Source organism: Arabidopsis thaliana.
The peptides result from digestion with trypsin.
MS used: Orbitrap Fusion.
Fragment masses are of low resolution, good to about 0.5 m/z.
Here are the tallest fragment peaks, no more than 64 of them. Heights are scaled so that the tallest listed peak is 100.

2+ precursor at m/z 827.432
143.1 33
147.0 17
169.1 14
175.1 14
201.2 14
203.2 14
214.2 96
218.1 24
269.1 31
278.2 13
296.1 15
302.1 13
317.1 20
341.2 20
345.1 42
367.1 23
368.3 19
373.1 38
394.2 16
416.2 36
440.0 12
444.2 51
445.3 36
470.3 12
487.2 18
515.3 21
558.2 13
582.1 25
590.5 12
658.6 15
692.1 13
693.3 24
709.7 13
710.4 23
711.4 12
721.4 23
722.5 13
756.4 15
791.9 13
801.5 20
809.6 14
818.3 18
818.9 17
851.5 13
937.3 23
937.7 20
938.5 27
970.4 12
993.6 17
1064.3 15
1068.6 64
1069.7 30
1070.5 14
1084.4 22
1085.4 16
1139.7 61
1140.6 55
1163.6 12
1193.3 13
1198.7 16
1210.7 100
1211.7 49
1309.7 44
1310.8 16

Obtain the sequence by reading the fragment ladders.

Precursor: m/z 827.432; charge: 2+; neutral mass: 1652.849 Da.

y series | from C-terminus | start H2O + H+ (19.018):
y1 147.0: +128.0 = K/Q
y2 218.1: +71.1 = A
y? 582.1: +364.0 = a stretch of undetermined residues
y? 710.4: +128.3 = K/Q
y? 937.3: +226.9 = a gap, perhaps A + R, or K/Q + V, or L/I + N
y? 1068.6: +131.3 = M
y? 1139.7: +71.1 = A
y? 1210.7: +71.0 = A
y? 1309.7: +99.0 = V
Step from the final y ion to the whole peptide (MH+): 344.2 = a stretch of undetermined residues

Reading the b ions from the N-terminus, with a proton (1.007) as the start:
b2 143.1: +142.1 = possibly A + A
b3 214.2: +71.1 = A
b4 345.1: +130.9 = M
b5 444.2: +99.1 = V
b6 515.3: +71.1 = A

Putting the steps together: [142.1]AMVAAM[226.9](K/Q)[364.0]A(K/Q). This is not a full sequence.

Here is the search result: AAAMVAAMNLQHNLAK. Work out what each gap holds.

- AA: calculated 142.074, observed 142.1
- NL: calculated 227.127, observed 226.9
- HNL: calculated 364.186, observed 364.0
Calculated mass 1652.849 Da; observed 1652.849 Da.

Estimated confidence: near certain, 99%
Peak assignments:
143.1 b2
147.0 y1
214.2 b3
218.1 y2
317.1 a4
345.1 b4
416.2 a5
444.2 b5
487.2 a6
515.3 b6
558.2 a7
582.1 y5
710.4 y6
711.4 y6+i
756.4 y14^2
791.9 y15^2
818.3 parent-18^2
937.3 y8
1068.6 y9
1069.7 y9+i
1139.7 y10
1140.6 y10+i
1210.7 y11
1211.7 y11+i
1309.7 y12
1310.8 y12+i